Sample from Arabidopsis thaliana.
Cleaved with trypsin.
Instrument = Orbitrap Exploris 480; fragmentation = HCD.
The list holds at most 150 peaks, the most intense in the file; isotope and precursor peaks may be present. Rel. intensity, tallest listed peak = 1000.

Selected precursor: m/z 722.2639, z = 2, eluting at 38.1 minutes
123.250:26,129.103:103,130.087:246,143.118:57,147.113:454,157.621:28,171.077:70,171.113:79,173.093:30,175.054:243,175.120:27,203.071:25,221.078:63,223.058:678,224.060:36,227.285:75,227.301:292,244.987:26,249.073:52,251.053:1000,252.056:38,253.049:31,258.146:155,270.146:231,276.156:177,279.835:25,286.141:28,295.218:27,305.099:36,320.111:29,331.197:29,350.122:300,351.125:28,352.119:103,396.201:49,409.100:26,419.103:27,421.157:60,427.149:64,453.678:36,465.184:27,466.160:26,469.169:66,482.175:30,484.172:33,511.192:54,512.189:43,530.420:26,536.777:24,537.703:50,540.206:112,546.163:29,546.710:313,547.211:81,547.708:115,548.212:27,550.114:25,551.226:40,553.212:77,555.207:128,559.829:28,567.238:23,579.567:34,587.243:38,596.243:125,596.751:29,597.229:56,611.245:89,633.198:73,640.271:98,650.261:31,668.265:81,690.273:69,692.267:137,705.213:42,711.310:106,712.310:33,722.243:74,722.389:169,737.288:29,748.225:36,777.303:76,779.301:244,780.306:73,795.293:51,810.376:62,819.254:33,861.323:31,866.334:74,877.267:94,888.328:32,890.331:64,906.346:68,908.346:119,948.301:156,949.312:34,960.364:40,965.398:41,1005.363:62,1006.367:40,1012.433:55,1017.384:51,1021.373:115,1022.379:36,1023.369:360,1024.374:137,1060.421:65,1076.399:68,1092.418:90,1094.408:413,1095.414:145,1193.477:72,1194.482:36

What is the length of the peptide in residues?
A total of 13 residues.

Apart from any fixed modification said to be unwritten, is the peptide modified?
Yes, the following: methylthio (MMTS) blocking on C2 and trioxidation on C11.

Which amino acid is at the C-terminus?
It is lysine (K).

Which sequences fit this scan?
TC[Methylthio]VADESHAGC[Trioxidation]EK
Reliability: 0.90

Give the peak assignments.
y1-H2O 129.103, y1-NH3 130.087, VA-CO internal 143.118, y1 147.113, VA internal 171.113, C[Methylthio]V-CO internal 221.078, a2 223.058, a2 M+1 224.060, C[Methylthio]V internal 249.073, b2 251.053, b2 M+1 252.056, y2-H2O 258.146, y2 276.156, VAD internal 286.141, C[Methylthio]VA internal 320.111, b3 350.122, b3 M+1 351.125, b4 421.157, y3 427.149, y4-H2O 466.160, DESH internal 469.169, y4 484.172, y9^2 512.189, y5 555.207, y6 692.267, y7 779.301, y7 M+1 780.306, y8-H2O 890.331, y8 908.346, b9 960.364, y9-H2O 1005.363, y9-H2O M+1 1006.367, b10 1017.384, y9 1023.369, y9 M+1 1024.374, y10-H2O 1076.399, y10 1094.408, y10 M+1 1095.414, y11 1193.477, y11 M+1 1194.482

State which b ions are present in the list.
b2, b3, b4, b9 and b10.

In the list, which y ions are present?
y1, y2, y3, y4, y5, y6, y7, y8, y9, y10 and y11.

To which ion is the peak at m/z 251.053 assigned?
The ion observed at m/z 251.053 is b2. It represents the first 2 residues (TC), charge 1+.

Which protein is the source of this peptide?
Albumin (ALB, P02769, Bos taurus), residues 76 to 88.